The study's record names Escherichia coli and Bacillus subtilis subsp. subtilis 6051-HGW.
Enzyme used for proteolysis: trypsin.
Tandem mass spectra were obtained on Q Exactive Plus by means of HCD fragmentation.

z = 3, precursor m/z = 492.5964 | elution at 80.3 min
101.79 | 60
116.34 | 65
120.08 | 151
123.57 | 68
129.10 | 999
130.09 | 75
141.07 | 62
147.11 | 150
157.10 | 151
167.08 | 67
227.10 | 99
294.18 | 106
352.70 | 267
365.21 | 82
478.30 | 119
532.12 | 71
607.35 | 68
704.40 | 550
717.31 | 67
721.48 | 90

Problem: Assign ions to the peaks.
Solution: y1 +K 147.11, y2 +F 294.18, y3 +A 365.21, y4 +L 478.30, y5 +E 607.35, y6 +P 704.40, y6++ 352.70, b2 +GV 157.10, y1-NH3 130.09, a2 129.10, PE internal 227.10, immonium F 120.08

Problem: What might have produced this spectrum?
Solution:
  GVANSELTPELAFK - 99%

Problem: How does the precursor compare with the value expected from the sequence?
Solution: The expected m/z is 492.5962, making the error +0.4 ppm.

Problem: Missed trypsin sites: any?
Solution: None present.